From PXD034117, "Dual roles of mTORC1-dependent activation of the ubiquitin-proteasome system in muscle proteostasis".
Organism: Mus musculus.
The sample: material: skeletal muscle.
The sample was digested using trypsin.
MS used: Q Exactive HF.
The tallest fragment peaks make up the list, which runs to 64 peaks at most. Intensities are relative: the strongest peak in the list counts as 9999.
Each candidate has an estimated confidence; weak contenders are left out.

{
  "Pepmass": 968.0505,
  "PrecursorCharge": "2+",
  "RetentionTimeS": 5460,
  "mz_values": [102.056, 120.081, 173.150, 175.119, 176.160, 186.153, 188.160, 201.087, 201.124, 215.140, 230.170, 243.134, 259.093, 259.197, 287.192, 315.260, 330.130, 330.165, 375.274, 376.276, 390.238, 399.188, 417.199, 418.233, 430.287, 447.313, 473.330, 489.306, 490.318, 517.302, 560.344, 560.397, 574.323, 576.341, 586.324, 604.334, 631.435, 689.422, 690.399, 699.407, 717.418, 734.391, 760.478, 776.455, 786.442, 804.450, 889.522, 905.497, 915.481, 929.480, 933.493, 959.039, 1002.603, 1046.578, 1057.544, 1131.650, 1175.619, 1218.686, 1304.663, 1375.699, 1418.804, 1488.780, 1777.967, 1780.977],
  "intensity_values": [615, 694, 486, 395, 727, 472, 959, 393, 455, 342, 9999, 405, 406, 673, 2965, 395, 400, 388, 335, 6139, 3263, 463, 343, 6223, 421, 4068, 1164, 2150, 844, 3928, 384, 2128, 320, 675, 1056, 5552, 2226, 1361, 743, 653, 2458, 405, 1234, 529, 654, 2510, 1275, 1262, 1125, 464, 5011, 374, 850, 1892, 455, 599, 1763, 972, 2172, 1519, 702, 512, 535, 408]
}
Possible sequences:
- (+229.16)-GMVSLSEIEEALAK(+229.16) (confident, 99%)
Modifications: a TMT 6/10/11-plex tag on the N-terminus and a TMT 6/10/11-plex tag on K14
Chemical formula: C79[13C]8H149N17[15N]2O27S
Calculated mass: 1934.0800 Da
Mass error: +3.3 ppm
Matched intensity: 89%
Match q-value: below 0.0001
Species: Mus musculus
Precursor neutral mass: 1934.086 Da
Order not fixed by the main ion series: none
Assigned peaks:
m/z 376.276: y1+
m/z 447.313: y2+
m/z 560.397: y3+
m/z 631.435: y4+
m/z 760.478: y5+
m/z 889.522: y6+
m/z 1002.603: y7+
m/z 1131.650: y8+
m/z 1218.686: y9+
m/z 1418.804: y11+
m/z 287.192: b1+
m/z 418.233: b2+
m/z 517.302: b3+
m/z 604.334: b4+
m/z 717.418: b5+
m/z 804.450: b6+
m/z 933.493: b7+
m/z 1046.578: b8+
m/z 1175.619: b9+
m/z 1304.663: b10+
m/z 1375.699: b11+
m/z 1488.780: b12+
m/z 430.287: y2-NH3+
m/z 586.324: b4-H2O+
m/z 699.407: b5-H2O+
m/z 786.442: b6-H2O+
m/z 915.481: b7-H2O+
m/z 259.197: a1+
m/z 390.238: a2+
m/z 489.306: a3+
m/z 576.341: a4+
m/z 689.422: a5+
m/z 776.455: a6+
m/z 905.497: a7+
m/z 959.039: precursor-H2O++
m/z 201.087: internal EA
m/z 201.124: internal SL
m/z 215.140: internal EI-CO
m/z 243.134: internal EI
m/z 259.093: internal EE
m/z 330.130: internal EEA
m/z 330.165: internal LSE
m/z 417.199: internal SLSE
m/z 102.056: imm E
m/z 230.170: intact tag